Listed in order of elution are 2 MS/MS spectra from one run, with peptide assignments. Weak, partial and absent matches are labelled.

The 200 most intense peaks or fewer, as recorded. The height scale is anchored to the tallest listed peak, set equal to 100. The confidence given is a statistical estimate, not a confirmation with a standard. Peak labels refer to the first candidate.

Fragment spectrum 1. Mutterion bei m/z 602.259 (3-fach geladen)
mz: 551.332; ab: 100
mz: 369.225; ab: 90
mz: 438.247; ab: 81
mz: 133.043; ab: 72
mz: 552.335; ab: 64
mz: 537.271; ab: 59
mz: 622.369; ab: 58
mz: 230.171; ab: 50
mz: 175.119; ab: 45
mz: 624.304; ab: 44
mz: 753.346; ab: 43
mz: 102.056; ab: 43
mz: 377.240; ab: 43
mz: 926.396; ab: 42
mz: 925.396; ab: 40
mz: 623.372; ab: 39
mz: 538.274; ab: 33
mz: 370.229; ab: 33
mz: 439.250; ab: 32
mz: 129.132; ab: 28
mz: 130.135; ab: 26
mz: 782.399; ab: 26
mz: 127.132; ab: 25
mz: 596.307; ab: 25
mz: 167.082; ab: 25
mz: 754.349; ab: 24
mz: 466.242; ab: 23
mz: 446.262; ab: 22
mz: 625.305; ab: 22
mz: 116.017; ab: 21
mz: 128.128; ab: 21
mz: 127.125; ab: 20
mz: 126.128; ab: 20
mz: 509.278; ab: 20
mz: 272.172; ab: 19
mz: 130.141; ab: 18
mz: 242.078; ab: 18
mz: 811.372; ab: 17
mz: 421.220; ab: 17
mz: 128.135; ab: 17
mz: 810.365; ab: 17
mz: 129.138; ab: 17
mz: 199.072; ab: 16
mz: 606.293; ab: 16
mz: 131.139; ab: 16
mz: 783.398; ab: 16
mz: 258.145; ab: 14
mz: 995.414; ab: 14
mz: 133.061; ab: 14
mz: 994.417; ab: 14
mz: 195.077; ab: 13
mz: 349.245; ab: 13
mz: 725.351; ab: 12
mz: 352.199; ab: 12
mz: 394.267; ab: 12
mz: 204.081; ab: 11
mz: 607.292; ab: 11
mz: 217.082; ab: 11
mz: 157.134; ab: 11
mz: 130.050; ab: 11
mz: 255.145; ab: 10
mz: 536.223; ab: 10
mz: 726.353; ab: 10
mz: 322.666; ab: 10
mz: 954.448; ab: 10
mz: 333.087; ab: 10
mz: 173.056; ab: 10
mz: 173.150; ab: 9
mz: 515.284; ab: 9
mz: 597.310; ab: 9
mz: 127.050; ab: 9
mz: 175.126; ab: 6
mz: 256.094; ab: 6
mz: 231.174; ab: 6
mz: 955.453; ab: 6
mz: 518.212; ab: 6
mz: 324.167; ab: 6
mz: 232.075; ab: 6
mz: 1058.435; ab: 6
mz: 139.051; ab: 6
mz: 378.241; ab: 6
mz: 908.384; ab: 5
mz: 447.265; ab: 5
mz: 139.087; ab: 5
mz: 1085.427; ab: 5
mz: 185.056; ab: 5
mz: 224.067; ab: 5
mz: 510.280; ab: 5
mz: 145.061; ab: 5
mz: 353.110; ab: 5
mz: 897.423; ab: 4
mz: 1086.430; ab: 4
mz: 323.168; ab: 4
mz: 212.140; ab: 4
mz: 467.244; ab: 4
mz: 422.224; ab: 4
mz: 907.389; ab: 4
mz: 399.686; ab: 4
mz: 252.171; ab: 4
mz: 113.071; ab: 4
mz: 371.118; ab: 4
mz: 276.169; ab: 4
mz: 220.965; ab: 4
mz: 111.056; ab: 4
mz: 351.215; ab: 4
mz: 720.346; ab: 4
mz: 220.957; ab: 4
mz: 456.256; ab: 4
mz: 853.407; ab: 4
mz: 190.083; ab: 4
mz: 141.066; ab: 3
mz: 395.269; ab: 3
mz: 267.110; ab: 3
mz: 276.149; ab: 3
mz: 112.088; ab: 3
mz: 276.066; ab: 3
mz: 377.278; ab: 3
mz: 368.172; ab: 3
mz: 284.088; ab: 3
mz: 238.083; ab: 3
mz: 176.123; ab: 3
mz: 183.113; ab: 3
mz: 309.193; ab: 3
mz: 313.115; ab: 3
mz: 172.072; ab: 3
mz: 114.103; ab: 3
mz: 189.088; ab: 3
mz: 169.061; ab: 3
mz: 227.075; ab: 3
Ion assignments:
- y1 +R, 175.119
- y2 +P, 272.172
- y3 +P, 369.225
- y4 +S[Phospho], 536.223
- y6 +AI, 720.346
- b1 +[TMT6plex]-F, 377.240
- b2 +C[Carbamidomethyl], 537.271
- b3 +S, 624.304
- b4 +E, 753.346
- b5 +G, 810.365
- b6 +D, 925.396
- b7 +C[Carbamidomethyl], 1085.427
- y2-NH3, 255.145
- y3-H2O, 351.215
- y3-NH3, 352.199
- y4-H3PO4, 438.247
- y4-H2O, 518.212
- y5-H3PO4, 551.332
- y5-H3PO4++, 276.169
- y6-H3PO4, 622.369
- y7-H3PO4, 782.399
- y8-H3PO4, 897.423
- y9-H3PO4, 954.448
- b3-H2O, 606.293
- b6-H2O, 907.389
- a1, 349.245
- a2, 509.278
- a3, 596.307
- a4, 725.351
- internal GD-CO, 145.061
- internal GD, 173.056
- internal SE-CO, 189.088
- internal SE-H2O, 199.072
- internal C[Carbamidomethyl]A-CO, 204.081
- internal SE, 217.082
- internal C[Carbamidomethyl]A, 232.075
- internal DC[Carbamidomethyl], 276.066
- internal GDC[Carbamidomethyl], 333.087
- imm E, 102.056
- imm R-NH3, 112.088
- imm C(cam), 133.043
- tag ion, 230.171
- tag reporter, 126.128
- tag reporter, 127.125
- tag reporter, 127.132
- tag reporter, 128.128
- tag reporter, 128.135
- tag reporter, 129.132
- tag reporter, 129.138
- tag reporter, 130.135
- tag reporter, 130.141
- tag reporter, 131.139
- y1 iso1, 176.123
- tag ion iso1, 231.174
- y3 iso1, 370.229
- b1 iso1, 378.241
- y4-H3PO4 iso1, 439.250
- a2 iso1, 510.280
- b2 iso1, 538.274
- y5-H3PO4 iso1, 552.335
- a3 iso1, 597.310
- b3-H2O iso1, 607.292
- y6-H3PO4 iso1, 623.372
- b3 iso1, 625.305
- a4 iso1, 726.353
- b4 iso1, 754.349
- y7-H3PO4 iso1, 783.398
- b5 iso1, 811.372
- b6 iso1, 926.396
- y9-H3PO4 iso1, 955.453
- b7 iso1, 1086.430
Call: [TMT6plex]-FC[Carbamidomethyl]SEGDC[Carbamidomethyl]AIS[Phospho]PPR
Estimated confidence: confident
Mods: a TMT 6/10/11-plex tag on the N-terminus, carbamidomethylation on C2, carbamidomethylation on C7 and phosphorylation on S10
Matched intensity: 80%
Backbone bonds with an ion: 11 of 12

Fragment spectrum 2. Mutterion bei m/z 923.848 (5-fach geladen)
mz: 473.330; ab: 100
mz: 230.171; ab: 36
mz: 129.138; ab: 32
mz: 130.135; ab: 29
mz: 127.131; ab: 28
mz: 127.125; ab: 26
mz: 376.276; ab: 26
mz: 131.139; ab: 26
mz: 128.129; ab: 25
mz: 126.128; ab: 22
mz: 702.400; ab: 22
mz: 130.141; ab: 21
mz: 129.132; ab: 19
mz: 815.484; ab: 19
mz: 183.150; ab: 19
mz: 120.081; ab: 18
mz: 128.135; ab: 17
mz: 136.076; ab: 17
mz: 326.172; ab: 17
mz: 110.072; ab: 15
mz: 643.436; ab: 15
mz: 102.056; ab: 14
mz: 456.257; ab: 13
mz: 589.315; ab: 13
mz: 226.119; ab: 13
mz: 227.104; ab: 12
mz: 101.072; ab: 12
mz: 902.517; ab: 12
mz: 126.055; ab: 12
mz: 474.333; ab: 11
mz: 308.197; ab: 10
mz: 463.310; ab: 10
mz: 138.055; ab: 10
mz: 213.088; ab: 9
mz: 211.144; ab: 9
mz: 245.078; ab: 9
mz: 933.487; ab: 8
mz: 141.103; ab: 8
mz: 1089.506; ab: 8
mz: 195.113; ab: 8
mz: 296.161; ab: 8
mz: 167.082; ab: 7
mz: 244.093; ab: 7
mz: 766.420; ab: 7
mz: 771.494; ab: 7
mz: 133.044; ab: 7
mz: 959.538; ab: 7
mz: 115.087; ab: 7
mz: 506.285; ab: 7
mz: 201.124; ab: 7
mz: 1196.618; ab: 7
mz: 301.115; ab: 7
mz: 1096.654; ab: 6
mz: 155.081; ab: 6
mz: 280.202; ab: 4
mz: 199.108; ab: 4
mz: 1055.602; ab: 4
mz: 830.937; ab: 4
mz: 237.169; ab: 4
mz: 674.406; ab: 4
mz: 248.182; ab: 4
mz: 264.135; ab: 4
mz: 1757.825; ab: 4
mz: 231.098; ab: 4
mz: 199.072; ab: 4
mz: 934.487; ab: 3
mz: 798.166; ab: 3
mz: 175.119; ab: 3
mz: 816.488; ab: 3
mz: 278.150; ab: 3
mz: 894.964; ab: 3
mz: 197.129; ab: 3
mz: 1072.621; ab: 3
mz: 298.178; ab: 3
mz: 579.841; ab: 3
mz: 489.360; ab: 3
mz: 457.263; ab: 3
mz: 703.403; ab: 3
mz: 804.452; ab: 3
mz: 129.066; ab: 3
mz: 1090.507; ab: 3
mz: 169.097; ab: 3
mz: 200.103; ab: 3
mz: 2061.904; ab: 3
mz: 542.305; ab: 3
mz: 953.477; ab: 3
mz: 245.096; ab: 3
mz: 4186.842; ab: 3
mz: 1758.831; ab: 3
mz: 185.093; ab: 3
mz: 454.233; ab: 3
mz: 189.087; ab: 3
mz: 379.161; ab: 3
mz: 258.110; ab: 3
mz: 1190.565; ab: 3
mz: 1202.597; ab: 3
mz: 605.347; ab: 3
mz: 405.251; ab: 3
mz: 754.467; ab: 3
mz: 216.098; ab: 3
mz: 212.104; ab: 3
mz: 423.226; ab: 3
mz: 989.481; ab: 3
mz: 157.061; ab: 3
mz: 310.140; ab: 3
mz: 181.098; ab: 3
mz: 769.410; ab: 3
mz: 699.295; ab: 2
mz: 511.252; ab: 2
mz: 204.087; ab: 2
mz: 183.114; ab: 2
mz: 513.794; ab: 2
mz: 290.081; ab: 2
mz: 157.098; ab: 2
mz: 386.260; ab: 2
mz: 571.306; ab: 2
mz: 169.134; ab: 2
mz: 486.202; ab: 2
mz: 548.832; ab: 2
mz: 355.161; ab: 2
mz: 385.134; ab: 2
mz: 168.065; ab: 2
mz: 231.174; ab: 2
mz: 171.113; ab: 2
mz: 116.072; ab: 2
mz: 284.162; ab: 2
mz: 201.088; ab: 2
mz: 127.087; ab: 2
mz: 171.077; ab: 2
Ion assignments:
- y1 +K[TMT6plex], 376.276
- y2 +P, 473.330
- y2++, 237.169
- y4 +GL, 643.436
- y5 +Q, 771.494
- y8 +PLD, 1096.654
- y8++, 548.832
- b4, 589.315
- b5 +L, 702.400
- b6 +I, 815.484
- b7 +S, 902.517
- b8 +G, 959.538
- b9 +L, 1072.621
- y5-NH3, 754.467
- b4-H2O, 571.306
- b9-NH3, 1055.602
- a5, 674.406
- internal PPT-H2O, 278.150
- internal PPT, 296.161
- internal DQG, 301.115
- internal PPL, 308.197
- internal DPP, 310.140
- internal PLD, 326.172
- internal PPLP, 405.251
- internal DPPL, 423.226
- internal PLDQ, 454.233
- internal C[Carbamidomethyl]PLD, 486.202
- internal PLDQG, 511.252
- imm Q, 101.072
- imm E, 102.056
- imm C(cam), 133.044
- tag ion, 230.171
- tag reporter, 126.128
- tag reporter, 127.125
- tag reporter, 127.131
- tag reporter, 128.129
- tag reporter, 128.135
- tag reporter, 129.132
- tag reporter, 129.138
- tag reporter, 130.135
- tag reporter, 130.141
- tag reporter, 131.139
- tag ion iso1, 231.174
- y2 iso1, 474.333
- b5 iso1, 703.403
- b6 iso1, 816.488
Call: [TMT6plex]-ASNSLISGLS[Phospho]QDEEDPPLPPTPM[Oxidation]NSLVDEC[Carbamidomethyl]PLDQGLPK[TMT6plex]
Estimated confidence: tentative
Could also be: [TMT6plex]-ASNSLISGLSQDEEDPPLPPT[Phospho]PM[Oxidation]NSLVDEC[Carbamidomethyl]PLDQGLPK[TMT6plex] [doubtful]; [TMT6plex]-ASNSLISGLSQDEEDPPLPPTPM[Oxidation]NS[Phospho]LVDEC[Carbamidomethyl]PLDQGLPK[TMT6plex] [doubtful]
The doubt is over which residue is modified.

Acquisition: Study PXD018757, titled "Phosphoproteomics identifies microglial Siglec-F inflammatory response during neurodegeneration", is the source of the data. The sample material stems from Mus musculus. Sample details: method: TMT labelled, phosphopeptide enrichment, LC-MS/MS. Proteins were digested with trypsin. The technique used to fragment the peptides was HCD.